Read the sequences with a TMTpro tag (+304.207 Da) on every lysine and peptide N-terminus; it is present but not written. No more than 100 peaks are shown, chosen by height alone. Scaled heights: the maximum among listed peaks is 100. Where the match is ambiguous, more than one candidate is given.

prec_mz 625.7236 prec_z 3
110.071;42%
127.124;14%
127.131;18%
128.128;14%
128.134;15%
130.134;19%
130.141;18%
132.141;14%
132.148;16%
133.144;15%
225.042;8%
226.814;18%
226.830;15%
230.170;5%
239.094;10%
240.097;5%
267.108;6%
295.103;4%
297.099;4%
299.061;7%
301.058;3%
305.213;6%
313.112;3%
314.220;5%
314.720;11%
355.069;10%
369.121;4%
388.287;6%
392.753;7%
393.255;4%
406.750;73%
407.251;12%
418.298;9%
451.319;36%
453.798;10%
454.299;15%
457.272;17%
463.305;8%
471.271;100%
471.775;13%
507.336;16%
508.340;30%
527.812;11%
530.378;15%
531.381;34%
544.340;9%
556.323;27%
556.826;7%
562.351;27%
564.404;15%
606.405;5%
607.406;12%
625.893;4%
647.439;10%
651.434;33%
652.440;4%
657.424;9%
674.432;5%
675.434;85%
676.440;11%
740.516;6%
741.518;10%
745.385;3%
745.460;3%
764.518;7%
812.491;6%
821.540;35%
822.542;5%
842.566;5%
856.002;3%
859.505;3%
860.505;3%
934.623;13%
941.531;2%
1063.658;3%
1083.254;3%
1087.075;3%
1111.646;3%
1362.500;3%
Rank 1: GLSLHEIGLSLK (confidence 0.98)
Mods: only the fixed ones
Elemental formula: C73[13C]14H149N17[15N]4O23
Mass error: +0.2 ppm
Intensity explained: 68%
Backbone bonds with an ion: 9 of 11
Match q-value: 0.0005
Source protein: Transcriptional regulator (Bd3830, Q6MGU1)
Protein positions: 16-27
Residues the ladder does not order: G1-S3
Peak identities: 471.271 [b6^2] | 675.434 [b4] | 406.750 [b5^2] | 110.071 [imm. H] | 451.319 [y1] | 821.540 [y5] | 651.434 [y3] | 562.351 [b3] | 556.323 [b8^2] | 130.134 [tag reporter] | 130.141 [tag reporter] | 127.131 [tag reporter] | 132.148 [tag reporter] | 564.404 [y2] | 133.144 [tag reporter] | 128.134 [tag reporter] | 128.128 [tag reporter] | 132.141 [tag reporter] | 127.124 [tag reporter] | 934.623 [y6] | 471.775 [b6^2 13C] | 407.251 [b5^2 13C] | 527.812 [b7^2] | 676.440 [b4 13C] | 647.439 [a4] | 657.424 [b4-H2O] | 544.340 [b3-H2O] | 764.518 [y4] | 556.826 [b8^2 13C] | 305.213 [intact tag] | 267.108 [internal-HE] | 812.491 [b5] | 822.542 [y5 13C] | 652.440 [y3 13C] | 1111.646 [b8] | 1063.658 [y7] | 941.531 [b6]

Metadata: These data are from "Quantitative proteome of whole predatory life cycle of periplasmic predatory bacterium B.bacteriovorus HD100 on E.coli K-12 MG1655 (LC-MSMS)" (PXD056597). The analysed material came from Bdellovibrio bacteriovorus HD100. Digest: trypsin. The instrument in this experiment was Orbitrap Fusion Lumos.